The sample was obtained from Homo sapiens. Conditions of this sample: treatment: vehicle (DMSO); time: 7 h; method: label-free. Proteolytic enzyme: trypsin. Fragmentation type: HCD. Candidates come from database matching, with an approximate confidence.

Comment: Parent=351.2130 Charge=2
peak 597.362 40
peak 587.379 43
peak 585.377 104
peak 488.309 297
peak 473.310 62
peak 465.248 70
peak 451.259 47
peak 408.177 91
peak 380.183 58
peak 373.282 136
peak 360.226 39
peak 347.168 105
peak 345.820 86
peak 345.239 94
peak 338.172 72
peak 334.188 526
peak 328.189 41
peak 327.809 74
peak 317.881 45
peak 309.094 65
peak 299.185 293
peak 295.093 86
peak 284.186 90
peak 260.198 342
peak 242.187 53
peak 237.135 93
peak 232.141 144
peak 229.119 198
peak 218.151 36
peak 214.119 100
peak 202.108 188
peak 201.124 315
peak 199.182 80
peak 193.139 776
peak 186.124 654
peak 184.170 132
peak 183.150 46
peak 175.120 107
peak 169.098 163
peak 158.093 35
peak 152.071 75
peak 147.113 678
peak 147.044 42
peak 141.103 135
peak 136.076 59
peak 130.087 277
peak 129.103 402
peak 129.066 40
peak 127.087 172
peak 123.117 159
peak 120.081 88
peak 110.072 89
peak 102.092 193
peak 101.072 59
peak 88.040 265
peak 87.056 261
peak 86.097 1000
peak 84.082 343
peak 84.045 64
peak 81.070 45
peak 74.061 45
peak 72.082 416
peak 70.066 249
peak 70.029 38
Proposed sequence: DLLAAAK (confidence 45%); alternatively DIIAAAK (confidence 45%)
Measured neutral mass: 700.411 Da
Interpreted peaks, assuming the first:
* 84.082 = imm K-NH3
* 86.097 = imm L/I
* 88.040 = a1
* 129.103 = y1-H2O
* 130.087 = y1-NH3
* 147.113 = y1
* 201.124 = a2
* 214.119 = AAA internal
* 218.151 = y2
* 229.119 = b2
* 360.226 = y4
* 473.310 = y5